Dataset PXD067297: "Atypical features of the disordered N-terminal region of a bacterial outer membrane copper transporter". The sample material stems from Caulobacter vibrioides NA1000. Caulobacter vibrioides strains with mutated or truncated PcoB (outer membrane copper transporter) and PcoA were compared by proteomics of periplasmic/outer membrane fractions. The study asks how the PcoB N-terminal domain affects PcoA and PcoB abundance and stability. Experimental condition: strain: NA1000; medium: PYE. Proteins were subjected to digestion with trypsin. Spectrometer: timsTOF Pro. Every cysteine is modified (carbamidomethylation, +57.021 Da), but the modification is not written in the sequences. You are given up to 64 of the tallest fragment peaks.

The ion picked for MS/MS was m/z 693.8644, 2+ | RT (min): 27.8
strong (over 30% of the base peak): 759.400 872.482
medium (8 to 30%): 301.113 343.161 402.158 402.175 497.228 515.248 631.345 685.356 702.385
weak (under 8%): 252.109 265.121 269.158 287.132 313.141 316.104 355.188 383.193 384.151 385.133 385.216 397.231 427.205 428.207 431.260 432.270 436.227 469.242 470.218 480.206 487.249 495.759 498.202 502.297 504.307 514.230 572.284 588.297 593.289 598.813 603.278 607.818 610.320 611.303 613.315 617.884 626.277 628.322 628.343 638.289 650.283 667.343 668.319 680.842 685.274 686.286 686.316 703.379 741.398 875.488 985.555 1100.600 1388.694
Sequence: TANDLIGAEAGGAVK - firm, 99%
Formula: C58H99N17O22; Calculated monoisotopic mass: 1385.7151 Da; Intensity explained: 72%; Cleavages seen: 9 of 14; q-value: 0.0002; Residues the ladder does not order: T1-A2, G11-K15
Peak identities: {"431.260": "y5", "502.297": "y6", "631.345": "y7", "702.385": "y8", "759.400": "y9", "872.482": "y10", "985.555": "y11", "1100.600": "y12", "607.818": "y13(2+)", "287.132": "b3", "402.158": "b4", "515.248": "b5", "628.322": "b6", "685.356": "b7", "741.398": "y9-18", "598.813": "y13-18(2+)", "384.151": "b4-18", "385.133": "b4-17", "497.228": "b5-18", "610.320": "b6-18", "611.303": "b6-17", "667.343": "b7-18", "668.319": "b7-17", "487.249": "a5", "301.113": "internal AND", "343.161": "internal NDL"}